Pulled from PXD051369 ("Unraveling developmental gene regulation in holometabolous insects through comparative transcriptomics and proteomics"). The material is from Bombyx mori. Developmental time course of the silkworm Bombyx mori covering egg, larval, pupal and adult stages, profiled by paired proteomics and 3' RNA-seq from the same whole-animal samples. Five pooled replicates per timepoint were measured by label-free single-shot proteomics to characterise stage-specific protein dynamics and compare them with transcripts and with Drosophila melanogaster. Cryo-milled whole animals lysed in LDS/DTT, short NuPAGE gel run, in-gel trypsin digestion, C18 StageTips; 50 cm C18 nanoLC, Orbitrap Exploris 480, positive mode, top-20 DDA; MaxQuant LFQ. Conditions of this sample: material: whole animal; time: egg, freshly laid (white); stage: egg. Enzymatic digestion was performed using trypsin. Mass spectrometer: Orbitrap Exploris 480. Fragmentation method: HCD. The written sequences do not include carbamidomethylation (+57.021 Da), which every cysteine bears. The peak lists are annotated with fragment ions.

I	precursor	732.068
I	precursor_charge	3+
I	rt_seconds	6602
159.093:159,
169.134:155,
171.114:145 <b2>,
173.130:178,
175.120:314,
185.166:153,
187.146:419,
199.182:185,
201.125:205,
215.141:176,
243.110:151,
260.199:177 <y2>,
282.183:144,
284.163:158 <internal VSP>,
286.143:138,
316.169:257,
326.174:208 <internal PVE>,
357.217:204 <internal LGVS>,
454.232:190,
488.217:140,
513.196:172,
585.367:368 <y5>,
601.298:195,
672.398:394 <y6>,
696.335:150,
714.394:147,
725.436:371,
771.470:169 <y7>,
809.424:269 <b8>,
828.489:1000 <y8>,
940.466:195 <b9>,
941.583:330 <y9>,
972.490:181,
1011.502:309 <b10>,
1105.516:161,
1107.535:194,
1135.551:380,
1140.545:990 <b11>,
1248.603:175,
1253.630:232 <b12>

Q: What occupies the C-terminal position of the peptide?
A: That is lysine (K).

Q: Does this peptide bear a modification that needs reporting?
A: None to report.

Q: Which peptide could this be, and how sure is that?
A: GILASHETMAEILGVSPVELK (99%)